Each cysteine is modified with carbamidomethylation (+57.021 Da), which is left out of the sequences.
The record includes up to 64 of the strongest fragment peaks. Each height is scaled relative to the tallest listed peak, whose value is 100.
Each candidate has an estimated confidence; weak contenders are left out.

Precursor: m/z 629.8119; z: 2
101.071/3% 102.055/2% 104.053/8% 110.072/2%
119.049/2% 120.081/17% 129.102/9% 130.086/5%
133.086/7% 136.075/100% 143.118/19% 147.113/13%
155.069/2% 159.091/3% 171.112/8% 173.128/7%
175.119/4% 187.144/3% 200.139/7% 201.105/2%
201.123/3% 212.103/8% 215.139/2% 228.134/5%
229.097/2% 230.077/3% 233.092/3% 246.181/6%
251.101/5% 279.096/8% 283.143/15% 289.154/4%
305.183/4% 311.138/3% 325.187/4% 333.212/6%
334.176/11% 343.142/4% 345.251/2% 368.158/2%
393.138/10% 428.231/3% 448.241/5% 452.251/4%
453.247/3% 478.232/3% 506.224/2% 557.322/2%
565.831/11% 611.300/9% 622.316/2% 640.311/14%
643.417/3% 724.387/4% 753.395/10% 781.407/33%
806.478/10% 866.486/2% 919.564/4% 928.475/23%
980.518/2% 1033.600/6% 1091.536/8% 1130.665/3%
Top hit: YDNLIGMFGTK
How sure: confident
Modified residues: none
Elemental formula: C57H87N13O17S
Calculated monoisotopic mass: 1257.6064 Da
Error: +2.3 ppm
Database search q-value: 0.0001
Neutral mass: 1257.609 Da
Order not shown by the fragments: Y1-D2, G6-M7, G9-T10
Labelled peaks:
104.053,imm. M
120.081,imm. F
129.102,y1-H2O
130.086,y1-NH3
136.075,imm. Y
143.118,int IG-CO
147.113,y1
171.112,int IG
200.139,int NL-CO
228.134,int NL
230.077,int DN
251.101,a2
279.096,b2
283.143,y5-H2O++
305.183,y3
393.138,b3
452.251,y4
478.232,a4
506.224,b4
640.311,y6
753.395,y7
866.486,y8
980.518,y9

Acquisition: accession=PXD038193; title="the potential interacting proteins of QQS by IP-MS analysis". Taxonomy: Arabidopsis thaliana. The sample: material: anthers; time: flower stage 12-15; genotype: QQS overexpression (35S:QQS-Flag); extract: anti-FLAG immunoprecipitation. The digestion used trypsin. The spectra come from LTQ, and fragmentation was by HCD.